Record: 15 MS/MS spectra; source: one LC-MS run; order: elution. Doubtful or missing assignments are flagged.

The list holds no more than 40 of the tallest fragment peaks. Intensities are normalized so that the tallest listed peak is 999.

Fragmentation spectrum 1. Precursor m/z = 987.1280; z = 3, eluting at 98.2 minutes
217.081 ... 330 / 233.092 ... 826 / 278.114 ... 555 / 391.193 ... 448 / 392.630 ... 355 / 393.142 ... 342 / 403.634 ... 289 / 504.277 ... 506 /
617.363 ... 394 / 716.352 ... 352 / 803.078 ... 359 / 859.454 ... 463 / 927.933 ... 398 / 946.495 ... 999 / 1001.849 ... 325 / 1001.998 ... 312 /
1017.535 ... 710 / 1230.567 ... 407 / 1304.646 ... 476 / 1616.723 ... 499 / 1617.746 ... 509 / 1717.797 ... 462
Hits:
#1 YNDTNVVIEGHTD[-18.0106]NTGTEASNQILSER [10%]
#2 YNDTNVVIEGHT[-18.0106]DNTGTEASNQILSER [10%]
#3 YNDTNVVIEGHTDNT[-18.0106]GTEASNQILSER [10%]
These differ only in where the modification sits.
Explained peaks (first sequence):
m/z 217.081: int DT
m/z 278.114: b2
m/z 391.193: y3
m/z 393.142: b3
m/z 504.277: y4
m/z 617.363: y5
m/z 859.454: y7
m/z 927.933: y17^2
m/z 946.495: y8
m/z 1017.535: y9
m/z 1304.646: y12
m/z 1717.797: y16

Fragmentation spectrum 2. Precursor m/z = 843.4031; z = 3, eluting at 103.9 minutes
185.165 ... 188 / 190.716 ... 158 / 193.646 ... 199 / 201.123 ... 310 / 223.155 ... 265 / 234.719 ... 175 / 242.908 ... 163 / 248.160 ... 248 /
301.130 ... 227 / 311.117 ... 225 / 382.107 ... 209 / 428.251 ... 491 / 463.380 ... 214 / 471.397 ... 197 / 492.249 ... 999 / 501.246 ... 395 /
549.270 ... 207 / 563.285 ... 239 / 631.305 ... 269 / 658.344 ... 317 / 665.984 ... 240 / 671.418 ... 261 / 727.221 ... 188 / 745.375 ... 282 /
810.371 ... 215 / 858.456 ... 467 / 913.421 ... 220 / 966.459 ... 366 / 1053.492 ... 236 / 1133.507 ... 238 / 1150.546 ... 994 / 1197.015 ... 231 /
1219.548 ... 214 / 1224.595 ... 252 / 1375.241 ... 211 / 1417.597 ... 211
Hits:
#1 SLYHIYDDKNQPSGVNFTSGER selected as M+1 [90%]
Explained peaks:
m/z 201.123: b2
m/z 501.246: b4
m/z 810.371: y7
m/z 966.459: y9
m/z 1053.492: y10
m/z 1150.546: y11

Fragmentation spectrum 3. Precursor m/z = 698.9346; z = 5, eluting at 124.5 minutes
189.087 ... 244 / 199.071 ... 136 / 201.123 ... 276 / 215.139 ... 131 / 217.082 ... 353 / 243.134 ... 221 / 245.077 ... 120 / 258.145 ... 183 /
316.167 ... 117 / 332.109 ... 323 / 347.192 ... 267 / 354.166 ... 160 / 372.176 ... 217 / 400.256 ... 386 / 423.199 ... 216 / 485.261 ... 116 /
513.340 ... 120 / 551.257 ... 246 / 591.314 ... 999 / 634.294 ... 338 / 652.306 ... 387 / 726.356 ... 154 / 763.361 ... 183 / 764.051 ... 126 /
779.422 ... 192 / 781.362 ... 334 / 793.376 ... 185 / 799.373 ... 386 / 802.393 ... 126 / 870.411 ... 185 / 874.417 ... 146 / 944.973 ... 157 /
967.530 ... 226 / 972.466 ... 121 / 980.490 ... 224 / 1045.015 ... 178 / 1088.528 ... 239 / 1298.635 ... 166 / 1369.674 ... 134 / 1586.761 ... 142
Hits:
#1 DGIHGATFASEDLSEASEDKRPSVQVGDPFAEK selected as M+1 [90%]
Explained peaks:
m/z 189.087: int SE-28
m/z 199.071: int SE-18
m/z 201.123: int LS
m/z 217.082: int SE
m/z 245.077: int ED
m/z 258.145: a3
m/z 316.167: int PFA
m/z 332.109: int SED
m/z 347.192: y3
m/z 423.199: b4
m/z 551.257: b6
m/z 591.314: y5
m/z 634.294: b7-18
m/z 652.306: b7
m/z 763.361: y7
m/z 779.422: y14^2
m/z 781.362: b8-18
m/z 799.373: b8
m/z 870.411: b9
m/z 944.973: y17^2
m/z 980.490: y18^2
m/z 1045.015: y19^2
m/z 1088.528: y20^2

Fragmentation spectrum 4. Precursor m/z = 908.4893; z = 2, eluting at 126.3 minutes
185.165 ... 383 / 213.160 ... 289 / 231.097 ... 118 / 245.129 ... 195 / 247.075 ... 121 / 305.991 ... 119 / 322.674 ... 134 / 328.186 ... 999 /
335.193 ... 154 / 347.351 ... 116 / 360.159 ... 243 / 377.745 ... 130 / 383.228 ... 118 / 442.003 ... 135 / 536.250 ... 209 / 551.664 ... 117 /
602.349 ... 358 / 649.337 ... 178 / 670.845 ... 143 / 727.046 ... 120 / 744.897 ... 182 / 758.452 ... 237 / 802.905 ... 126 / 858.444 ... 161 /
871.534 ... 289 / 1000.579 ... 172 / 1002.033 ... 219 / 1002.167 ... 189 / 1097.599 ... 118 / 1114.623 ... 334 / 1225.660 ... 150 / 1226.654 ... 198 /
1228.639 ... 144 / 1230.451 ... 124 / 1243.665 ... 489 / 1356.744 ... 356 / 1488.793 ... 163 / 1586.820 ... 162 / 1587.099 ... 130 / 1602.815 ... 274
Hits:
#1 VLDMLENEIRPGISTK selected as M+1 [99%]
Explained peaks:
m/z 185.165: a2
m/z 213.160: b2
m/z 247.075: int DM
m/z 328.186: b3
m/z 335.193: y3
m/z 360.159: int LDM
m/z 602.349: y6
m/z 758.452: y7
m/z 871.534: y8
m/z 1000.579: y9
m/z 1097.599: y10-17
m/z 1114.623: y10
m/z 1225.660: y11-18
m/z 1226.654: y11-18+i
m/z 1243.665: y11
m/z 1356.744: y12
m/z 1602.815: y14

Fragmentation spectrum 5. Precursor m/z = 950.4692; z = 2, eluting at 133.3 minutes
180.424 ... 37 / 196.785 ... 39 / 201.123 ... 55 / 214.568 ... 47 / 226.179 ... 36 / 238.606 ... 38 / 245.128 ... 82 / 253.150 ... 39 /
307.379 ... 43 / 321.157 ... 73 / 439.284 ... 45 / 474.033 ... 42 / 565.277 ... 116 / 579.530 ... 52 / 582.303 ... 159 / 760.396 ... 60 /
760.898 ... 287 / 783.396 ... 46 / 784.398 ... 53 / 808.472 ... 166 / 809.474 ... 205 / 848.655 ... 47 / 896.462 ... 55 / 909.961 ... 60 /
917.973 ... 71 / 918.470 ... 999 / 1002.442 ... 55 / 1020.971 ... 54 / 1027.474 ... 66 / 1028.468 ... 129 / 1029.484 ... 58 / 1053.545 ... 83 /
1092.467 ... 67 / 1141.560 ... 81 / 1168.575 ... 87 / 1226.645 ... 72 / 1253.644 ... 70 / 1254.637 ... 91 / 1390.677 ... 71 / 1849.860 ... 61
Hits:
#1 VTDIM[+15.9949]RDEDLLPFYR selected as M+1 [60%]
Explained peaks:
m/z 201.123: b2
m/z 321.157: y2-17
m/z 565.277: y4-17
m/z 582.303: y4
m/z 783.396: y12-18^2
m/z 808.472: y6
m/z 809.474: y6+i
m/z 917.973: p-64^2
m/z 918.470: p-64^2+i
m/z 1027.474: b9-64
m/z 1028.468: b9-64+i
m/z 1253.644: b11-64
m/z 1254.637: b11-64+i

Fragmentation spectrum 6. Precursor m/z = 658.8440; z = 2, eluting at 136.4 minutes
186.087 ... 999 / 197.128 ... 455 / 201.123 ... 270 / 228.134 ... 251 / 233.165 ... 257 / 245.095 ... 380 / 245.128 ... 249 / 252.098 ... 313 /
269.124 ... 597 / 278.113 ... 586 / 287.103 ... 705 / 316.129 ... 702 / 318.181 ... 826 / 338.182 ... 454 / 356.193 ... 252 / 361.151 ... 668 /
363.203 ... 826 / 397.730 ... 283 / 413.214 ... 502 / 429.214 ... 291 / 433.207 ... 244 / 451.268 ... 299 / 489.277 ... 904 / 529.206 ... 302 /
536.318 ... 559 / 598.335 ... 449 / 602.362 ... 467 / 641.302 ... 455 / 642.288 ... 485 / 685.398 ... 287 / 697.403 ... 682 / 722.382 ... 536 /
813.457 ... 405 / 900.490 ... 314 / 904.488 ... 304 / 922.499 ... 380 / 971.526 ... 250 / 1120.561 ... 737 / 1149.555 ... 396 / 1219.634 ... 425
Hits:
#1 PVTD[-18.0106]SIADFITR [20%]
#2 PVT[-18.0106]DSIADFITR [20%]
These differ only in where the modification sits.
Explained peaks (first sequence):
m/z 197.128: b2
m/z 536.318: y4
m/z 722.382: y6
m/z 904.488: y8-18
m/z 922.499: y8
m/z 1120.561: y10
m/z 1219.634: y11

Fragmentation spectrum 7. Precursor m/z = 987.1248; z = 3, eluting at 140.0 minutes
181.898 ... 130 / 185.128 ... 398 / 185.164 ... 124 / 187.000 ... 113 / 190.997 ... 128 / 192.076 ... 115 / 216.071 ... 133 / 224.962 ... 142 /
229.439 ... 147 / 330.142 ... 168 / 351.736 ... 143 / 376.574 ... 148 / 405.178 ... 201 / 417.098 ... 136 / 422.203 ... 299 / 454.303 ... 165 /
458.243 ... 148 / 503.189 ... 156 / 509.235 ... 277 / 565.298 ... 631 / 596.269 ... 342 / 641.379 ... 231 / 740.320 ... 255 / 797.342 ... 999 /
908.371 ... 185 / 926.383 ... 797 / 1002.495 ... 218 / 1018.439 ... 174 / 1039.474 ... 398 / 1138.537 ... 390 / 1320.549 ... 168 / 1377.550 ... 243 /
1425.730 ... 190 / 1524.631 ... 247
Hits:
#1 ALFGSNDVTTAHSDYEIVLEGGSSSW[+31.9898]GK [40%]
Explained peaks:
m/z 185.128: b2
m/z 405.178: y3-17
m/z 422.203: y3
m/z 458.243: b5-18
m/z 503.189: int HSDY
m/z 509.235: y4
m/z 596.269: y5
m/z 740.320: y7
m/z 797.342: y8
m/z 908.371: y9-18
m/z 926.383: y9
m/z 1039.474: y10
m/z 1138.537: y11

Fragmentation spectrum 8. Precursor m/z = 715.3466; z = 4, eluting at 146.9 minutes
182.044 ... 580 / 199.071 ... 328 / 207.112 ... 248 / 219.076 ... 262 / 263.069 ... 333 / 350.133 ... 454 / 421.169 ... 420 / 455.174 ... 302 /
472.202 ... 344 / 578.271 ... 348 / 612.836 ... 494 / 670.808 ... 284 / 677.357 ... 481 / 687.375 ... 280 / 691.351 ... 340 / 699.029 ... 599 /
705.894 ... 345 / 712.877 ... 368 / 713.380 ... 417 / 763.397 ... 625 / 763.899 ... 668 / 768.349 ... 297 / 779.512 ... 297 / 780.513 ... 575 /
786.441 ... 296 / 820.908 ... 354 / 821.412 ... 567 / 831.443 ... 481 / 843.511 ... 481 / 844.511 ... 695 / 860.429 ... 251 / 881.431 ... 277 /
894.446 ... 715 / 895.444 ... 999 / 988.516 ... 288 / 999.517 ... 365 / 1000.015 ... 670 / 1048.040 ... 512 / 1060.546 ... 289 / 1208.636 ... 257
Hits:
#1 DM[+15.9949]QEDKPPLFDTAETTASSLSVFRR selected as M+1 [90%]
Explained peaks:
m/z 199.071: b2-64
m/z 263.069: b2
m/z 612.836: y11^2
m/z 677.357: y12^2
m/z 699.029: y19^3
m/z 712.877: y13^2
m/z 713.380: y13^2+i
m/z 763.397: y14^2
m/z 763.899: y14^2+i
m/z 820.908: y15^2
m/z 821.412: y15^2+i
m/z 894.446: y16^2
m/z 999.517: y18^2
m/z 1000.015: y18^2+i
m/z 1048.040: y19^2

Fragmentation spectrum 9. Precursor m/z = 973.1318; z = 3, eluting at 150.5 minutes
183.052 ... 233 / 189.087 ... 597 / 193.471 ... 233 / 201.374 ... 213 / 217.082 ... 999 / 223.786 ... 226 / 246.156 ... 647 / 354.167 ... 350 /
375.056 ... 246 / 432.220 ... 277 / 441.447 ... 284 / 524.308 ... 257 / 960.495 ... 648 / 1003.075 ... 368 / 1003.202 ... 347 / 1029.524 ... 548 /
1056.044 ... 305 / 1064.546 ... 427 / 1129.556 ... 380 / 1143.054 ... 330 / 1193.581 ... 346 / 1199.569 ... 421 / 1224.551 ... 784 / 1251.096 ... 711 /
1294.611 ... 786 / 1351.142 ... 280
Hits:
#1 SELSDEEAHAIREIIGNEYTVEGEAR [90%]
Explained peaks:
m/z 189.087: a2
m/z 217.082: b2
m/z 246.156: y2
m/z 432.220: y4
m/z 960.495: y17^2
m/z 1064.546: y19^2
m/z 1193.581: y21^2
m/z 1224.551: y11
m/z 1251.096: y22^2
m/z 1294.611: y23^2
m/z 1351.142: y24^2

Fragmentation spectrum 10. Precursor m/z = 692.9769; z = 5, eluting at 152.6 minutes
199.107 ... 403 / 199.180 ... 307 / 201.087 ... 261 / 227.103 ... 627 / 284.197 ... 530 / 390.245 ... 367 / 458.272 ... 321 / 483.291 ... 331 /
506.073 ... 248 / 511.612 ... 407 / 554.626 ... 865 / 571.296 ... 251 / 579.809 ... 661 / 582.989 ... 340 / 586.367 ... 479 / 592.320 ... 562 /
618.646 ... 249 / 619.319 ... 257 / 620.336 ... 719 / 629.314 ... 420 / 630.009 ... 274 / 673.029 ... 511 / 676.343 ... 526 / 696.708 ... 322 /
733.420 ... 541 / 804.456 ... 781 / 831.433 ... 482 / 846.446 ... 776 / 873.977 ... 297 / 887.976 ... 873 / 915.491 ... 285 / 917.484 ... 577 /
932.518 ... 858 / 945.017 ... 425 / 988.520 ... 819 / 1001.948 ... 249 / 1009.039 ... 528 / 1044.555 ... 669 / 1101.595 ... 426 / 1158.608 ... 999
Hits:
#1 RTSIKPEVVVGNHDELLEALTPEQAITESKR selected as M+1 [90%]
Explained peaks:
m/z 199.107: int TP
m/z 201.087: int EA
m/z 227.103: int PE
m/z 390.245: y3
m/z 458.272: b4
m/z 511.612: b14^3
m/z 554.626: b15^3
m/z 571.296: y10-17^2
m/z 579.809: y10^2
m/z 586.367: b5
m/z 592.320: b16^3
m/z 620.336: y5
m/z 630.009: b17^3
m/z 673.029: b18^3
m/z 696.708: b19^3
m/z 733.420: y6
m/z 804.456: y7
m/z 831.433: b15^2
m/z 887.976: b16^2
m/z 915.491: y8-17
m/z 932.518: y8
m/z 1009.039: b18^2
m/z 1044.555: b19^2
m/z 1158.608: y10

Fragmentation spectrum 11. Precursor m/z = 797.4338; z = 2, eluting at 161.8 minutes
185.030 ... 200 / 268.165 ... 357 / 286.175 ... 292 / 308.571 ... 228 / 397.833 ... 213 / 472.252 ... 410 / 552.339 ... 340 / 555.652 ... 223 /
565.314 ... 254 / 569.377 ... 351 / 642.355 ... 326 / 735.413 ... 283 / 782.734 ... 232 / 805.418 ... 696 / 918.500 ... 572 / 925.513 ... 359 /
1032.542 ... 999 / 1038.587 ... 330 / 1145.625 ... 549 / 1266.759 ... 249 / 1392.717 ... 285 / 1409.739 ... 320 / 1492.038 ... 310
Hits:
#1 ALTYLNLYGITVD[-18.0106]R [45%]
#2 ALTYLNLYGIT[-18.0106]VDR [45%]
These differ only in where the modification sits.
Explained peaks (first sequence):
m/z 268.165: b3-18
m/z 286.175: b3
m/z 472.252: y4
m/z 642.355: y6
m/z 805.418: y7
m/z 918.500: y8
m/z 1032.542: y9
m/z 1145.625: y10
m/z 1392.717: y12-17
m/z 1409.739: y12

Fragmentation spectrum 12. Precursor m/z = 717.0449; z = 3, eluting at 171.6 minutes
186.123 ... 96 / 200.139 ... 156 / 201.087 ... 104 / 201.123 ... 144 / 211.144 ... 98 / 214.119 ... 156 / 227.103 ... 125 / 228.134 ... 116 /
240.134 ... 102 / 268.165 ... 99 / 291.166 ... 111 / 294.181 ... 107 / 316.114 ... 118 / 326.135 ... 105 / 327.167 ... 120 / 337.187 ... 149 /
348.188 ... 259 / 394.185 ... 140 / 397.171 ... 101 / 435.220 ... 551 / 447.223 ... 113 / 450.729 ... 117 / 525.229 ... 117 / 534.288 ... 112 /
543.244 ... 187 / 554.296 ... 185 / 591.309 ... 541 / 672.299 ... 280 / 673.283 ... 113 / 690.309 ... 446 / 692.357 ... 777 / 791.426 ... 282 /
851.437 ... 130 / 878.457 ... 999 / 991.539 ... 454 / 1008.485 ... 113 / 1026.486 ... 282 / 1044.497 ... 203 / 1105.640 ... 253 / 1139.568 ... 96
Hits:
#1 QVDAEFPLGSLISVTGVSGSGK selected as M+1 [99%]
Explained peaks:
m/z 186.123: y2-18
m/z 200.139: a2
m/z 201.087: int AE
m/z 201.123: int SL
m/z 211.144: int PL
m/z 228.134: b2
m/z 268.165: int PLG
m/z 291.166: y3
m/z 316.114: int DAE
m/z 326.135: b3-17
m/z 348.188: y4
m/z 397.171: b4-17
m/z 435.220: y5
m/z 525.229: b5-18
m/z 534.288: y6
m/z 543.244: b5
m/z 591.309: y7
m/z 672.299: b6-18
m/z 673.283: b6-17
m/z 690.309: b6
m/z 692.357: y8
m/z 791.426: y9
m/z 878.457: y10
m/z 991.539: y11
m/z 1026.486: b10-18
m/z 1044.497: b10
m/z 1139.568: b11-18

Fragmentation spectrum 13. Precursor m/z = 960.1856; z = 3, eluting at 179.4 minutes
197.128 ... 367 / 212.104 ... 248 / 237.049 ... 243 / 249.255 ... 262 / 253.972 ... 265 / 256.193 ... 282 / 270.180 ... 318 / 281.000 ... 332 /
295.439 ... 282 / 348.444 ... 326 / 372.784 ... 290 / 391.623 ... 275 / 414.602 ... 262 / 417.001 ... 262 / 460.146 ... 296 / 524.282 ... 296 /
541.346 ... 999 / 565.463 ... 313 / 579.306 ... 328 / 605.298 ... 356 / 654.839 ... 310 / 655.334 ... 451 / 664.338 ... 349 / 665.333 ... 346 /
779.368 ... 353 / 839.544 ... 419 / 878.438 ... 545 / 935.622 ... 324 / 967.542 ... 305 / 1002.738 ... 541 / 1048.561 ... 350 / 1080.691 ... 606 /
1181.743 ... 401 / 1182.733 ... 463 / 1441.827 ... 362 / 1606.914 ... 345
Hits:
#1 HGPLEALFTVNEEAGMTGALGLKPGVLR selected as M+1 [60%]
Explained peaks:
m/z 270.180: int GVL
m/z 524.282: b10-18^2
m/z 541.346: y5
m/z 605.298: b6
m/z 654.839: b12^2
m/z 839.544: y8
m/z 935.622: y9-17
m/z 1080.691: y11
m/z 1181.743: y12

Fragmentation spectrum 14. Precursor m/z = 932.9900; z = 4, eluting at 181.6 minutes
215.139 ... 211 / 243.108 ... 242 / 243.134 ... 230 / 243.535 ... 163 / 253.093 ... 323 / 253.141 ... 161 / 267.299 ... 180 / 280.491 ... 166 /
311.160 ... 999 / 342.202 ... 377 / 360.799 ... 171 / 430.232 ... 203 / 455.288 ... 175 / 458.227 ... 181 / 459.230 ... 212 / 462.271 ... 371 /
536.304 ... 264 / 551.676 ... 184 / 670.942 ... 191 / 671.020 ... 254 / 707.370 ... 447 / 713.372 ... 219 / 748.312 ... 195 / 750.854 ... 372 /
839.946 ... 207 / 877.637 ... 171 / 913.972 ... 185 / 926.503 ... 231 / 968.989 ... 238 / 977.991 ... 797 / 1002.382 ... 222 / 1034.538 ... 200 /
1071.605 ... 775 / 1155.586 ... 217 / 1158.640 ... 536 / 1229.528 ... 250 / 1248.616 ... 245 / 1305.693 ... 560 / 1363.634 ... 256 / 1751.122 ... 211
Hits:
#1 ELVIHDPEILEHISAEEINQLFSPETIQDKLK selected as M+1 [85%]
Explained peaks:
m/z 215.139: a2
m/z 243.108: int NQ
m/z 243.134: b2
m/z 253.093: int HD
m/z 342.202: b3
m/z 455.288: b4
m/z 458.227: b8-18^2
m/z 536.304: y9^2
m/z 707.370: b6
m/z 713.372: b12^2
m/z 839.946: b15-18^2
m/z 968.989: b17-18^2
m/z 977.991: b17^2
m/z 1034.538: b18^2
m/z 1071.605: y9
m/z 1155.586: b20^2
m/z 1158.640: y10
m/z 1305.693: y11

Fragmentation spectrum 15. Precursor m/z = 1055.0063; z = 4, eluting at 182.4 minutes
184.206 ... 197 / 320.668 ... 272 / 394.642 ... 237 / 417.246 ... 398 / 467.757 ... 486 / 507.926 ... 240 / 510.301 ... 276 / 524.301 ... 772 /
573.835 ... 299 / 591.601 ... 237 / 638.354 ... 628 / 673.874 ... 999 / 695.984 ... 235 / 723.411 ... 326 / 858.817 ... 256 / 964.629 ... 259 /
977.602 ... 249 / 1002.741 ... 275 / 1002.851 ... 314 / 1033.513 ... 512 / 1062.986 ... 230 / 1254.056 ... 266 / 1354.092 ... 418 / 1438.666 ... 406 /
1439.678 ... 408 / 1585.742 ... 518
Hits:
#1 KAEVLHQQLVEAVAETDEELM[+15.9949]NHFFEEGTLTEDELR selected as M+1 [85%]
Explained peaks:
m/z 417.246: y3
m/z 467.757: b8^2
m/z 524.301: b9^2
m/z 573.835: b10^2
m/z 638.354: b11^2
m/z 673.874: b12^2
m/z 723.411: b13^2
m/z 1033.513: y9
m/z 1438.666: y12
m/z 1439.678: y12+i
m/z 1585.742: y13

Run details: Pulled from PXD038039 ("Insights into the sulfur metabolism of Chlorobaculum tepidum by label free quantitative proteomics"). The biological material was derived from Chlorobaculum tepidum TLS. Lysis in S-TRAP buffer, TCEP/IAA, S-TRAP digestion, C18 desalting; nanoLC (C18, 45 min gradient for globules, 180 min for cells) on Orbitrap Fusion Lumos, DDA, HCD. The sample: material: whole cell lysate; time: 40 hours post incubation. For digestion, trypsin was used. Fragmentation used: HCD.